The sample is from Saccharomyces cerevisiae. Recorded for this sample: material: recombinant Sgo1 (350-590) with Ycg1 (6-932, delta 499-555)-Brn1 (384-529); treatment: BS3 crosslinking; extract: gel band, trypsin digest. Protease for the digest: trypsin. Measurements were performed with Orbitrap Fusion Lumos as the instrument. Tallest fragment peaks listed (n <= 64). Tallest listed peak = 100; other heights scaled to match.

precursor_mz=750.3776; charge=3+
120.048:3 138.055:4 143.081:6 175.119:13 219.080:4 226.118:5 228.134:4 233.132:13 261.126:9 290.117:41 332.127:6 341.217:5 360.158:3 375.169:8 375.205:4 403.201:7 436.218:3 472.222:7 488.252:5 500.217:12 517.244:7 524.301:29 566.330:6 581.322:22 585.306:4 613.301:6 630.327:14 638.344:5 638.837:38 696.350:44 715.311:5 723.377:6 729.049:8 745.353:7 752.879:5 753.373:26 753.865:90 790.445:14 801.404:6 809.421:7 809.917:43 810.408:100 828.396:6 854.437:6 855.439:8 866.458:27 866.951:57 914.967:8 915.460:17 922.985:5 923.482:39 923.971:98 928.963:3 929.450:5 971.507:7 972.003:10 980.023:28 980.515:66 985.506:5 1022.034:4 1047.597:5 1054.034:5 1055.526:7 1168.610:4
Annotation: [(175.119, "y1"), (790.445, "y6"), (1047.597, "y8"), (524.301, "y8++"), (581.322, "y9++"), (638.837, "y10++"), (696.350, "y11++"), (753.865, "y12++"), (810.408, "y13++"), (866.951, "y14++"), (923.971, "y15++"), (980.515, "y16++"), (1054.034, "y17++"), (143.081, "b2"), (290.117, "b3"), (403.201, "b4"), (517.244, "b5"), (630.327, "b6"), (745.353, "y12-NH3++"), (801.404, "y13-H2O++"), (914.967, "y15-H2O++"), (915.460, "y15-NH3++"), (971.507, "y16-H2O++"), (972.003, "y16-NH3++"), (1022.034, "y17-CH4SO++"), (226.118, "b3-CH4SO"), (500.217, "b5-NH3"), (566.330, "b6-CH4SO"), (613.301, "b6-NH3"), (375.205, "a4"), (729.049, "parent-CH4SO+++"), (219.080, "internal-AM[+15.9949]"), (228.134, "internal-LN"), (233.132, "internal-M[+15.9949]L-CO"), (261.126, "internal-M[+15.9949]L"), (341.217, "internal-LNL"), (375.169, "internal-M[+15.9949]LN"), (488.252, "internal-M[+15.9949]LNL")]
Sequence: AAM[+15.9949]LNLIN[+0.9840]DN[+0.9840]NTRPYILER, 80% or AAM[+15.9949]LNLIN[+0.9840]DNN[+0.9840]TRPYILER, 15%
Same sequence; the site is what is uncertain.
Source protein: Condensin complex subunit 3 (YCG1, Q06680)
Location: 225-243
Taxon: Saccharomyces cerevisiae
Precursor neutral mass: 2248.111 Da